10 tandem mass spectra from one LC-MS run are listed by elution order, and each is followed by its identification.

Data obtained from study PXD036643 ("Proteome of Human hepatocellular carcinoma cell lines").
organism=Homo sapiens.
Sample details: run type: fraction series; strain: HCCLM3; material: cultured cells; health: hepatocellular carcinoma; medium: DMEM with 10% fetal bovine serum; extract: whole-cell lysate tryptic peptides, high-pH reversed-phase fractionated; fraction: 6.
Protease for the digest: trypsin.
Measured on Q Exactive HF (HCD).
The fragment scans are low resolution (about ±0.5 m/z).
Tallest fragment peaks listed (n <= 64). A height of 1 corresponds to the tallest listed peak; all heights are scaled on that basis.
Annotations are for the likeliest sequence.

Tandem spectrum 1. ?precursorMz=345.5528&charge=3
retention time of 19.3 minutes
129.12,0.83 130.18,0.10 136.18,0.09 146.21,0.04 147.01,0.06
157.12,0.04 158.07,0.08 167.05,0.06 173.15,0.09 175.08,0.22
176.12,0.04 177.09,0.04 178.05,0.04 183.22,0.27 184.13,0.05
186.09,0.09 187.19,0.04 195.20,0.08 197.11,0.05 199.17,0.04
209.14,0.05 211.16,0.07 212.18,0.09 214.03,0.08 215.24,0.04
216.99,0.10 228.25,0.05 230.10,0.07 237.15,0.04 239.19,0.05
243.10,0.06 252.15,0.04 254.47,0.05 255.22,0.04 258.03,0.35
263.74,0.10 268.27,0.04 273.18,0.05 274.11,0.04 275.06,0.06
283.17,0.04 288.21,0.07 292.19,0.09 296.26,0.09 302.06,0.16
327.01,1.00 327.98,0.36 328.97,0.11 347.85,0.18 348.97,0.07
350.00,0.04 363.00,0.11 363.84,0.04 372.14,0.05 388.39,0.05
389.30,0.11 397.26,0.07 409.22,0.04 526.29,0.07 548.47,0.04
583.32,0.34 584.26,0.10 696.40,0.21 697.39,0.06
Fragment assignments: 175.08 is y1, 288.21 is y2, 389.30 is y3, 526.29 is y4, 263.74 is y4++, 583.32 is y5, 292.19 is y5++, 696.40 is y6, 397.26 is y7++, 584.26 is y5 iso1, 697.39 is y6 iso1
Ranked matches:
- IKPLGHTLR: secure
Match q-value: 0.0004
From protein: Dolichol kinase (DOLK, Q9UPQ8)
Protein positions: 381-389
Protein's organism: Homo sapiens

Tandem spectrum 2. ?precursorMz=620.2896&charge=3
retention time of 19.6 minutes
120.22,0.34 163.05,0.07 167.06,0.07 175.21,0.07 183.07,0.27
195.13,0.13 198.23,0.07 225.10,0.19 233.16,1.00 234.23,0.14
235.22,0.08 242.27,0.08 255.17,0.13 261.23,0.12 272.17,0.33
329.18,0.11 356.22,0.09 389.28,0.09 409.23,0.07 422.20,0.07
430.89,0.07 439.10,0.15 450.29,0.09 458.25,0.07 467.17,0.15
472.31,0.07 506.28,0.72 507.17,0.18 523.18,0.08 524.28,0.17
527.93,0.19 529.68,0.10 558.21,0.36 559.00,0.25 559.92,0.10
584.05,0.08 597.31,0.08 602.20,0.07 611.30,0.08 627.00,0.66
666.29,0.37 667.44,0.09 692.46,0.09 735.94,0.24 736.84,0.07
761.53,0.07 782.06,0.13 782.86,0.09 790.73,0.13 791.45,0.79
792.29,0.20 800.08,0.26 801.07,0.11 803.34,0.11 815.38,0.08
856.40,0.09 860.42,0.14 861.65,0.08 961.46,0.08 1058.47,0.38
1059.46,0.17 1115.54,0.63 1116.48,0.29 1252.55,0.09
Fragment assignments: 175.21 is y1, 272.17 is y2, 409.23 is y3, 506.28 is y4, 666.29 is y5, 803.34 is y6, 860.42 is y7, 430.89 is y7++, 961.46 is y8, 1058.47 is y9, 529.68 is y9++, 1115.54 is y10, 558.21 is y10++, 1252.55 is y11, 627.00 is y11++, 692.46 is y12++, 735.94 is y13++, 800.08 is y14++, 856.40 is y15++, 261.23 is b2, 389.28 is b3, 195.13 is b3++, 597.31 is b11++, 255.17 is y2-NH3, 472.31 is y8-H2O++, 458.25 is b4-H2O, 233.16 is a2, 120.22 is imm(F), 507.17 is y4 iso1, 667.44 is y5 iso1, 1059.46 is y9 iso1, 1116.48 is y10 iso1
Ranked matches:
- FIQSMHGPTGHC[Carbamidomethyl]PHPR: secure
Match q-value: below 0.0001
From protein: C-Maf-inducing protein (CMIP, Q8IY22)
Protein positions: 307-322
Protein's organism: Homo sapiens

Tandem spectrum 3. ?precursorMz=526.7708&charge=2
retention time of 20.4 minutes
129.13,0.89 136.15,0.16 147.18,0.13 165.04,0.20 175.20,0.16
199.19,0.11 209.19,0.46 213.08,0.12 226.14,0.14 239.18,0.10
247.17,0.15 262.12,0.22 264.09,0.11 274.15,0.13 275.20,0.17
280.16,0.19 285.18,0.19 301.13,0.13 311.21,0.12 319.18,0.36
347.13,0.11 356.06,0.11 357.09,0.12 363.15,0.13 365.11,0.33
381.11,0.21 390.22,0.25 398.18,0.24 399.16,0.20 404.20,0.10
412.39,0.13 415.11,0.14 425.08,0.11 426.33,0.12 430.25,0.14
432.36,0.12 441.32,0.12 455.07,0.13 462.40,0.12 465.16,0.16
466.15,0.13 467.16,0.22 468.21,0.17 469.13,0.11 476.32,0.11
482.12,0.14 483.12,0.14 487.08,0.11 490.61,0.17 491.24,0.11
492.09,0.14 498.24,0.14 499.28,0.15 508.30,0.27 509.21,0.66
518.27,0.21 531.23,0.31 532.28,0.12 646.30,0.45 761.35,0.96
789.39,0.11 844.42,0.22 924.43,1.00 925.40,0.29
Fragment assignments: 147.18 is y1, 531.23 is y4, 761.35 is y6, 924.43 is y7, 129.13 is y1-H2O, 274.15 is b2-H2O, 404.20 is b3-NH3, 264.09 is a2, 275.20 is y2 or b2-NH3, 136.15 is imm(Y), 532.28 is y4 iso1, 925.40 is y7 iso1
Ranked matches:
- KYETQQQK: probable
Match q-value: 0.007
From protein: Kallikrein-13 (KLK13, Q9UKR3)
Protein positions: 264-271
Protein's organism: Homo sapiens

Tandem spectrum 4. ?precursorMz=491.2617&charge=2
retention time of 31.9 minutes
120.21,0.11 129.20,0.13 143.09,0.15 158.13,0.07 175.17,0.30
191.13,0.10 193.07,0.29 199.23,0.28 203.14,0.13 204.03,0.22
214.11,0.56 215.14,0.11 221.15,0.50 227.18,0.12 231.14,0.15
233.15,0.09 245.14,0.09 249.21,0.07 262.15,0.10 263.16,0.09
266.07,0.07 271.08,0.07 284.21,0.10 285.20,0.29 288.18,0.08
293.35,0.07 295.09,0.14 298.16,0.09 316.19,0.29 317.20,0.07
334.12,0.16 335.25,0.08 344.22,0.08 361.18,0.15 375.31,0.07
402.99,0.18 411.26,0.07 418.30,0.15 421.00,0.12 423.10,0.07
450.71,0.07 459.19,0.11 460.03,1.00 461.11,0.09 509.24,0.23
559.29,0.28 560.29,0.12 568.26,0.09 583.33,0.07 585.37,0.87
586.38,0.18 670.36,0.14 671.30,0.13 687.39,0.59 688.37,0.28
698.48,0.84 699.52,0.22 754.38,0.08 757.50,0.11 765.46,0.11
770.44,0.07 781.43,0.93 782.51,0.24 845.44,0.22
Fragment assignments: 175.17 is y1, 262.15 is y2, 361.18 is y3, 559.29 is y5, 687.39 is y6, 295.09 is b2, 423.10 is b3, 158.13 is y1-NH3, 670.36 is y6-NH3, 560.29 is y5 iso1, 688.37 is y6 iso1
Ranked matches:
- FM[Oxidation]QVVVSR: secure
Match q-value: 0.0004
From protein: Hepatocyte growth factor receptor (MET, P08581)
Protein positions: 462-469
Protein's organism: Homo sapiens

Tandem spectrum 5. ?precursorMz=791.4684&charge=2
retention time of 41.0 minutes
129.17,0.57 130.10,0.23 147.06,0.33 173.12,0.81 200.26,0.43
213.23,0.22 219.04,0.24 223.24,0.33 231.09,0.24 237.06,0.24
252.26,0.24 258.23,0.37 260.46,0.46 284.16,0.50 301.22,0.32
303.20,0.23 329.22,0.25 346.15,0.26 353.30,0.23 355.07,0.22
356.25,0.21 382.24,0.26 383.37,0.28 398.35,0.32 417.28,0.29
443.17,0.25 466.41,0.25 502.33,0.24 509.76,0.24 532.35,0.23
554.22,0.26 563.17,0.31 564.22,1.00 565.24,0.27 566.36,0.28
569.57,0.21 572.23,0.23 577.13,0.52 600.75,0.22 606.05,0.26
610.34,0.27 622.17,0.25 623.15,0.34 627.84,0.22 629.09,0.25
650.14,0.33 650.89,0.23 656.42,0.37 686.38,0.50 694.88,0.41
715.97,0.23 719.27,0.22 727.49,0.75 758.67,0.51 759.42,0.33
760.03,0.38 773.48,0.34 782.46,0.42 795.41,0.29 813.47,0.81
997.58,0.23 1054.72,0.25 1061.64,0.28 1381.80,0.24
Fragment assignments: 147.06 is y1, 260.46 is y2, 502.33 is y4, 813.47 is y7, 1054.72 is y9, 1381.80 is y13, 258.23 is b3, 329.22 is b4, 129.17 is y1-H2O, 795.41 is y7-H2O, 382.24 is b5-H2O, 173.12 is a2, 301.22 is a4, 782.46 is prec-H2O++
Ranked matches:
- TVGAAQLKPTLNQLK: secure
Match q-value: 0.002
From protein: Serine/threonine-protein kinase WNK2 (WNK2, Q9Y3S1)
Protein positions: 2173-2187
Protein's organism: Homo sapiens

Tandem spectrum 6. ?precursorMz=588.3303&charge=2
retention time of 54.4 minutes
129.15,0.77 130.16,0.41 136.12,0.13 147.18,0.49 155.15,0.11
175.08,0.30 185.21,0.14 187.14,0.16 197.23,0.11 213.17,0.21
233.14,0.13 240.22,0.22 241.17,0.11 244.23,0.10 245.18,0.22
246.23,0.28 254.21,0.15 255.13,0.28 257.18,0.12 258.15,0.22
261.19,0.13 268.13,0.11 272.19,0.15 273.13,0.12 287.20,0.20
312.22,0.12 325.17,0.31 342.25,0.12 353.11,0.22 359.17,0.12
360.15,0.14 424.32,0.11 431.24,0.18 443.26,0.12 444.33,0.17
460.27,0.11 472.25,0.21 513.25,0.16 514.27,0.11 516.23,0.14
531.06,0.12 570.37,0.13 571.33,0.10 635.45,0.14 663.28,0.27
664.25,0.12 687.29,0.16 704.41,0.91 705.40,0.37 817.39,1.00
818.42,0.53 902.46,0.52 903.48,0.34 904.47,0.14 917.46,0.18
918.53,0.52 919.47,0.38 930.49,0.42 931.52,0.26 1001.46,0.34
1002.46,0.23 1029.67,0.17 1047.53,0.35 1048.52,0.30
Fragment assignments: 175.08 is y1, 460.27 is y3, 704.41 is y5, 817.39 is y6, 918.53 is y7, 1047.53 is y8, 258.15 is b2, 359.17 is b3, 472.25 is b4, 902.46 is b7, 1001.46 is b8, 257.18 is y2-NH3, 443.26 is y3-NH3, 687.29 is y5-NH3, 705.40 is y5 iso1, 818.42 is y6 iso1, 903.48 is b7 iso1, 919.47 is y7 iso1, 1002.46 is b8 iso1
Ranked matches:
- KETLPFWVR: secure
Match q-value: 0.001
From protein: Lactosylceramide alpha-2,3-sialyltransferase (ST3GAL5, Q9UNP4)
Protein positions: 280-288
Protein's organism: Homo sapiens

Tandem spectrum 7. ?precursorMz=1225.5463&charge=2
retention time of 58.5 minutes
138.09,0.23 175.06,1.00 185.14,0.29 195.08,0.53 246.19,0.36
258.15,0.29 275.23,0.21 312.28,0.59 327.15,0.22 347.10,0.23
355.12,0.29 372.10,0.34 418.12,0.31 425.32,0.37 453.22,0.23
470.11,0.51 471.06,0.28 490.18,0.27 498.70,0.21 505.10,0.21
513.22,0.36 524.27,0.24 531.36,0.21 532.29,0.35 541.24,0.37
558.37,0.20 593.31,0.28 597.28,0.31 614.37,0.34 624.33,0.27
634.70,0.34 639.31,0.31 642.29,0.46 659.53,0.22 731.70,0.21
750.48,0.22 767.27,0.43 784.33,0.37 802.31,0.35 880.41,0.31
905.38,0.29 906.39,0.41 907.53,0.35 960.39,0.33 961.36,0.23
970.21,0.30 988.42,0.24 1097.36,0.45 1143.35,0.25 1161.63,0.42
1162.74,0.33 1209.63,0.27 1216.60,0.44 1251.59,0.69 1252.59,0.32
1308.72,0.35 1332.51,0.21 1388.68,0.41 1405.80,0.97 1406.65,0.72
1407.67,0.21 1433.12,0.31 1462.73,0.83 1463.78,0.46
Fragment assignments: 175.06 is y1, 312.28 is y2, 425.32 is y3, 639.31 is y5, 880.41 is y7, 1251.59 is y11, 1308.72 is y12, 1405.80 is y13, 1462.73 is y14, 195.08 is b2, 355.12 is b3, 470.11 is b4, 541.24 is b5, 642.29 is b6, 802.31 is b7, 988.42 is b8, 906.39 is b17++, 750.48 is y6-NH3, 624.33 is b6-H2O, 784.33 is b7-H2O, 327.15 is a3, 513.22 is a5, 960.39 is a8, 1216.60 is prec-H2O++, 1252.59 is y11 iso1, 1406.65 is y13 iso1, 1463.78 is y14 iso1
Ranked matches:
- HGC[Carbamidomethyl]DATC[Carbamidomethyl]WGPGPGGC[Carbamidomethyl]LQTLLHR: secure
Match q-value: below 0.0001
From protein: Rabankyrin-5 (ANKFY1, Q9P2R3)
Protein positions: 710-731
Protein's organism: Homo sapiens

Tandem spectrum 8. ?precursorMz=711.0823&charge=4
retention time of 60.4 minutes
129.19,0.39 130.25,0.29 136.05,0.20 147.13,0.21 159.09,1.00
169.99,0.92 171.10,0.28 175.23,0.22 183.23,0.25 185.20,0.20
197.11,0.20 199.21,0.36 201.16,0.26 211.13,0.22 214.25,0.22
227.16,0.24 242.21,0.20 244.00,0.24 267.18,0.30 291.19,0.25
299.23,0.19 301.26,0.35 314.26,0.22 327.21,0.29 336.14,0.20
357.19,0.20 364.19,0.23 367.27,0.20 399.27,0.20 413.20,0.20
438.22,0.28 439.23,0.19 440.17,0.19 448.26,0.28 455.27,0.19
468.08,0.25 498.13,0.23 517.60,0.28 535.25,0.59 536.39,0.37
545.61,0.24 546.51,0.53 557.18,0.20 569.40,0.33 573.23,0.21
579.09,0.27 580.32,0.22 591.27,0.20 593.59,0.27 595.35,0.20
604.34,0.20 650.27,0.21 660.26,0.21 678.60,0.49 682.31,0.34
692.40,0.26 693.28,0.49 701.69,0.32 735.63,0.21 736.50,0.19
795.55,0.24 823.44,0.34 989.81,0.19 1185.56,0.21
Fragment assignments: 147.13 is y1, 291.19 is y3, 438.22 is y4, 535.25 is y5, 682.31 is y6, 989.81 is y16++, 660.26 is y16+++, 399.27 is b3, 129.19 is y1-H2O, 159.09 is imm(W)
Ranked matches:
- WPDLQSHHELKPLEC[Carbamidomethyl]C[Carbamidomethyl]EFPFGSK: probable
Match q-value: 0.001

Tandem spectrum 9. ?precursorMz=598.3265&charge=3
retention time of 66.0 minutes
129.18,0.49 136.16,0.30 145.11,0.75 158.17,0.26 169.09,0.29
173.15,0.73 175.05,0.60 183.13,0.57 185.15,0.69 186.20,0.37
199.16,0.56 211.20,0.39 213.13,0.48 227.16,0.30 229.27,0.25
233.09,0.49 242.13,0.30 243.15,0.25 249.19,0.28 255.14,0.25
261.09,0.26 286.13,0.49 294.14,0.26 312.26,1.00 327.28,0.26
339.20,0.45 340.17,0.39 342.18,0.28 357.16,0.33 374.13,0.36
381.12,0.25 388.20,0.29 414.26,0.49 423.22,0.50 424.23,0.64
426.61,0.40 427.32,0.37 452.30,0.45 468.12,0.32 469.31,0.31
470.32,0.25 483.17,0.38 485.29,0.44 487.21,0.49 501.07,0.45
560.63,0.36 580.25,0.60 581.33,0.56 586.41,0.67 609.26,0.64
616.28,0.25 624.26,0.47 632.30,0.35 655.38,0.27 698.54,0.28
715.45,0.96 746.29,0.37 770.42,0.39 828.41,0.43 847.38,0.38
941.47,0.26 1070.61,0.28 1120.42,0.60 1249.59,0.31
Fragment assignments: 175.05 is y1, 374.13 is y3, 586.41 is y5, 294.14 is y5++, 715.45 is y6, 828.41 is y7, 941.47 is y8, 1070.61 is y9, 624.26 is b5, 426.61 is b7++, 483.17 is b8++, 158.17 is y1-NH3, 487.21 is y4 or b4
Ranked matches:
- KDWGHVELLEVLQAR: secure
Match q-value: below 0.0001
From protein: DNA-directed RNA polymerase, mitochondrial (POLRMT, O00411)
Protein positions: 55-69
Protein's organism: Homo sapiens

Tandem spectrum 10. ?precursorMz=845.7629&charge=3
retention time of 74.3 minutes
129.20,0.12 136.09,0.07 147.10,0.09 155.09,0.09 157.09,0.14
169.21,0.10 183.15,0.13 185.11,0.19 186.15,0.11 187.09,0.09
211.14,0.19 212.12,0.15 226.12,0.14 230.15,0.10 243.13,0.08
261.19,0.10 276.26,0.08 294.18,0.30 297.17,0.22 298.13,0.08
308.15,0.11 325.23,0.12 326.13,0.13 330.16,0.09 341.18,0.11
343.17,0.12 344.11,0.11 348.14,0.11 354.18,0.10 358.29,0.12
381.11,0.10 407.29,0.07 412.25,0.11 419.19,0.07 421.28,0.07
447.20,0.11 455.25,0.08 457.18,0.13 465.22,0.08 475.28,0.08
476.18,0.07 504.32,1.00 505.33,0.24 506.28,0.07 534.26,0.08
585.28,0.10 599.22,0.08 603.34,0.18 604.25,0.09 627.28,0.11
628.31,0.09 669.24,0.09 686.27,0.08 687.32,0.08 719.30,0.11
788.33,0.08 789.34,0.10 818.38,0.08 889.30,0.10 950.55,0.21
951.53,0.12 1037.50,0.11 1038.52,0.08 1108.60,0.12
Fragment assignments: 147.10 is y1, 294.18 is y2, 407.29 is y3, 504.32 is y4, 603.34 is y5, 950.55 is y8, 1037.50 is y9, 1108.60 is y10, 230.15 is b2, 343.17 is b3, 325.23 is b3-H2O, 326.13 is b3-NH3, 457.18 is b4-NH3, 686.27 is b6-H2O, 687.32 is b6-NH3, 585.28 is b5-H2O or y5-H2O, 136.09 is imm(Y), 505.33 is y4 iso1, 604.25 is y5 iso1, 951.53 is y8 iso1, 1038.52 is y9 iso1
Ranked matches:
- QTIMETLEQGPAQASPSYVPLFK: probable
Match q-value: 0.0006
From protein: Exocyst complex component 3 (EXOC3, O60645)
Protein positions: 709-731
Protein's organism: Homo sapiens